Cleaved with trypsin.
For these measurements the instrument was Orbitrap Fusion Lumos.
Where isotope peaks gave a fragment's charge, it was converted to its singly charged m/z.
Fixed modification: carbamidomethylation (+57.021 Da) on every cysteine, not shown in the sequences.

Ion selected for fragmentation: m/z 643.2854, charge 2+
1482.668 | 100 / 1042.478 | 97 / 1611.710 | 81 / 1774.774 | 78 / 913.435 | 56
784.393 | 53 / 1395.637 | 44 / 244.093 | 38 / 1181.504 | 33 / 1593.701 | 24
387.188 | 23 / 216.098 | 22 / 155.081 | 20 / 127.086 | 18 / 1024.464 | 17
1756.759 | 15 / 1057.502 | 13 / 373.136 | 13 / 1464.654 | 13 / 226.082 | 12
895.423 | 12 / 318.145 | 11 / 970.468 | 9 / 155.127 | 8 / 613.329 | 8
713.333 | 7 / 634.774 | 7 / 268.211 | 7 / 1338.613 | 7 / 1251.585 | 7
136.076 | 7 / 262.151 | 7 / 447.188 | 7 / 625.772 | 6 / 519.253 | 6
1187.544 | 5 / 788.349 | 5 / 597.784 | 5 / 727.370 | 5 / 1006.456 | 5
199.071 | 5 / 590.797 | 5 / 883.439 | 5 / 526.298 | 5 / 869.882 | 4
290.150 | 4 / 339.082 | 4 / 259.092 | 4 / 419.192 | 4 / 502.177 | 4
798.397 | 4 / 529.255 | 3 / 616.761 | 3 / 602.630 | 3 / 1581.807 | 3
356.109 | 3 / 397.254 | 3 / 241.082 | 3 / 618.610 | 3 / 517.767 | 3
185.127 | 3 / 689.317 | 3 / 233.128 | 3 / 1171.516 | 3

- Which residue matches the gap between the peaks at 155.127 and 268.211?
  That is a gap of 113.084, so it matches leucine or isoleucine (L/I) (residue mass 113.084).

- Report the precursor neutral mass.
  M = (m/z − 1.00728) × 2 = 1284.556 Da.

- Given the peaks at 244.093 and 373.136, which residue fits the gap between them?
  That is a gap of 129.043, so it matches glutamate (E) (residue mass 129.043).

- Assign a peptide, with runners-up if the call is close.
  NEEEGNSEEIK[+8.0142]
Assignment confidence: 0.99

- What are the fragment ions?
  155.127 (y(1)); 268.211 (y(2)); 397.254 (y(3)); 526.298 (y(4)); 613.329 (y(5)); 727.370 (y(6)); 784.393 (y(7)); 913.435 (y(8)); 1042.478 (y(9)); 1171.516 (y(10)); 244.093 (b(2)); 373.136 (b(3)); 502.177 (b(4)); 895.423 (y(8)-H2O); 1024.464 (y(9)-H2O); 226.082 (b(2)-H2O); 356.109 (b(3)-NH3); 216.098 (a(2)); 634.774 (prec-NH3(2+))

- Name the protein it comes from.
  CAAX prenyl protease 1 homolog (ZMPSTE24, O75844), residues 304 to 314.

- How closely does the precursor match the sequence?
  Compared with the calculated m/z (643.2853), the error amounts to +0.1 ppm.

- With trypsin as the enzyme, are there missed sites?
  It has none.